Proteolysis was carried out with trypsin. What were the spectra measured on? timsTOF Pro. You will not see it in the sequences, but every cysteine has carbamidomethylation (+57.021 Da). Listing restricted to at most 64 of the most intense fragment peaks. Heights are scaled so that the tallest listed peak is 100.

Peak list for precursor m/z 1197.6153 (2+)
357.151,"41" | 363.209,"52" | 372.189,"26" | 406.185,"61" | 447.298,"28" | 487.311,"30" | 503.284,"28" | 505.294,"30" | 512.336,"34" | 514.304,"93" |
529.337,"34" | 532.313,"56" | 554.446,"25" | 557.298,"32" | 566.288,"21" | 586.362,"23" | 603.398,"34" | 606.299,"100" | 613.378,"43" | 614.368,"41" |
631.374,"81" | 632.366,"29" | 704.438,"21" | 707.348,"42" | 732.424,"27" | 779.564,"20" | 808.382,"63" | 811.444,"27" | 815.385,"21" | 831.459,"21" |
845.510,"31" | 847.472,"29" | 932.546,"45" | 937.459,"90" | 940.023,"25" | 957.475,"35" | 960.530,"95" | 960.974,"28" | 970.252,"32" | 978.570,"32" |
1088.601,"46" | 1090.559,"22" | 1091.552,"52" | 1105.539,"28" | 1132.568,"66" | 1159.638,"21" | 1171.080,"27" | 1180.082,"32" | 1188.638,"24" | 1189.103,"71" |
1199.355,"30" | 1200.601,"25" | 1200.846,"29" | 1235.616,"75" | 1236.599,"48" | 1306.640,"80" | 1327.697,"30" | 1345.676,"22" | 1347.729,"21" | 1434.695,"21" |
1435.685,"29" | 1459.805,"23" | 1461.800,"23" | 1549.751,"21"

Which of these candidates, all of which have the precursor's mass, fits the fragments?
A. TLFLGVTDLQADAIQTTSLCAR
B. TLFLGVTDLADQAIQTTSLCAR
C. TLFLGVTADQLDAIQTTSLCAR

TLFLGVTDLQADAIQTTSLCAR, listed as A. Matched b and y ion counts: 16 for A, 12 for B and 11 for C.

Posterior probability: 99%
Fragment annotation: y5 at 606.30, b9 at 960.53, b5-H2O at 514.30, b6 at 631.37, y12 at 1306.64, y11 at 1235.62, prec-NH3^2 at 1189.10, y7 at 808.38, y3 at 406.19, b5 at 532.31, b10 at 1088.60, a9 at 932.55, b6-H2O at 613.38, y6 at 707.35, b13-H2O at 1327.70, b8 at 847.47, b7 at 732.42, prec-H2O^2 at 1188.64, y20^2 at 1090.56, b13 at 1345.68, y13 at 1434.70, b11 at 1159.64